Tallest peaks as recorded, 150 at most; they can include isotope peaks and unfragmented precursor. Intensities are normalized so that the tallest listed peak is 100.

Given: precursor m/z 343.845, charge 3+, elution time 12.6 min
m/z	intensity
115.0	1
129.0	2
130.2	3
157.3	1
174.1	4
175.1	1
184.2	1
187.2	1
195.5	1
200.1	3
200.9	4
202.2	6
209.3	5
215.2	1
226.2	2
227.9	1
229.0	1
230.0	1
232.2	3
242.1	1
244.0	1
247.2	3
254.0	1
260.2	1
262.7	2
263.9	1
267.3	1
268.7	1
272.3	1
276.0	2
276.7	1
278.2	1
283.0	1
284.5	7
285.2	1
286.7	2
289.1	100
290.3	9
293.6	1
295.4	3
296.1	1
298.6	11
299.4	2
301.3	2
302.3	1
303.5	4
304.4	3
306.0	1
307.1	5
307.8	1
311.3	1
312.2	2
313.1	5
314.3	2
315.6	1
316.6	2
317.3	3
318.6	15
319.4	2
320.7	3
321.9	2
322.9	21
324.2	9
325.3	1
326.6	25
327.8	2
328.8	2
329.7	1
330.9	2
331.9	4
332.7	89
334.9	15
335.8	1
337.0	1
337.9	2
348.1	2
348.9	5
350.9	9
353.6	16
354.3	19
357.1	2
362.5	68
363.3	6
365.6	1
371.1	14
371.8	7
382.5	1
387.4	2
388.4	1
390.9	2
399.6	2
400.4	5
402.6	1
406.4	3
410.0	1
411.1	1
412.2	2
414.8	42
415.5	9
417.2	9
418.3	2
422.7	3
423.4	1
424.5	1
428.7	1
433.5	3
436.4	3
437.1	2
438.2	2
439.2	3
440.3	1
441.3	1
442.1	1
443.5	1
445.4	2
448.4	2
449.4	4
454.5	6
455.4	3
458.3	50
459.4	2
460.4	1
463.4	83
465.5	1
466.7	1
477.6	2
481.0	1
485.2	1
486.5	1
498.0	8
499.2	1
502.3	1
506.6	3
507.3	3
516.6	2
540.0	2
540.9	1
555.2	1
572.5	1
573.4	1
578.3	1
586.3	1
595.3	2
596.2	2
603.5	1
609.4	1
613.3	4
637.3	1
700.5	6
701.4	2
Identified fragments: y2 at 232.2, y3 at 289.1, y4 at 417.2, y6 at 700.5, y6^2 at 350.9, y7^2 at 414.8, y8^2 at 458.3, b2 at 202.2, b5 at 613.3, b6^2 at 371.1, a2 at 174.1, b5-18^2 or b5-17^2 at 298.6, y4+i at 418.3, y6+i at 701.4
Peptide candidates:
  NSKPWQGGR: very strong, 99%
PTMs: none; Theoretical neutral mass: 1028.5152 Da; Explained intensity: 30%; Cleavages seen: 6 of 8; Measured neutral mass: 1028.513 Da

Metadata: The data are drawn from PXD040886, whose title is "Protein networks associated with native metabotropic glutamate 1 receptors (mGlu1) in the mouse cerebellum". This sample is of Mus musculus origin. The sample was digested using trypsin. Fragmentation was carried out by CID, with LTQ Orbitrap as the instrument. Fragment masses are of low resolution, good to about 0.5 m/z.